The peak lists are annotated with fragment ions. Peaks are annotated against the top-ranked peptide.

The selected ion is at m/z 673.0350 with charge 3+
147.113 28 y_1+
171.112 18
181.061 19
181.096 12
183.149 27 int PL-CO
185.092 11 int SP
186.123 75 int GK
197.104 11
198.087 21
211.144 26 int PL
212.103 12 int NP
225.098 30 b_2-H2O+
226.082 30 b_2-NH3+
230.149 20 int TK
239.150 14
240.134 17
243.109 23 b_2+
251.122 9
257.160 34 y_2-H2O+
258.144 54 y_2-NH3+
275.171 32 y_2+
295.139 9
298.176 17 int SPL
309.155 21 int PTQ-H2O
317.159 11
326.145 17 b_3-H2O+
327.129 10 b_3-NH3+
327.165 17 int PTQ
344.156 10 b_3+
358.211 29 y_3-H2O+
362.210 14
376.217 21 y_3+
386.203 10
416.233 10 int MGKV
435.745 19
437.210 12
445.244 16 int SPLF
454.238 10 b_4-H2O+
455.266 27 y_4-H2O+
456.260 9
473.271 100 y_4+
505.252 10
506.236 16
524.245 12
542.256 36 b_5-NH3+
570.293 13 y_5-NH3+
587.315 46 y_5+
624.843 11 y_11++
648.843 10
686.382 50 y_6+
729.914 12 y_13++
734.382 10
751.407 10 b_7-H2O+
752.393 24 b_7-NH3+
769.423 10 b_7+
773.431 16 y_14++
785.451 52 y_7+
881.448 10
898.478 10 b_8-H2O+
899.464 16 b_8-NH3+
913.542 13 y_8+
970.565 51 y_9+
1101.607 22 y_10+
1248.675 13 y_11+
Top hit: QNTKSPLFMGKVVNPTQK
Match confidence: 0.99
Other contenders: none found
Elemental formula: C89H149N25O26S
Theoretical neutral mass: 2016.0826 Da
Error: +0.3 ppm
Cleavages seen: 15 of 17
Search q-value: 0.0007
Protein: Alpha-1-antitrypsin (SERPINA1, P01009)
Position in protein: 401-418
Precursor neutral mass: 2016.083 Da
Stretches of unproven order: Q1-N2, P6-L7

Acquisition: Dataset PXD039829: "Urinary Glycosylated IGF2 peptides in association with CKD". The sample under study is from Homo sapiens. Conditions of this sample: material: urine; method: CE-MS/MS, Orbitrap Velos, positive mode, HCD. These peptides were analyzed without prior protease digestion.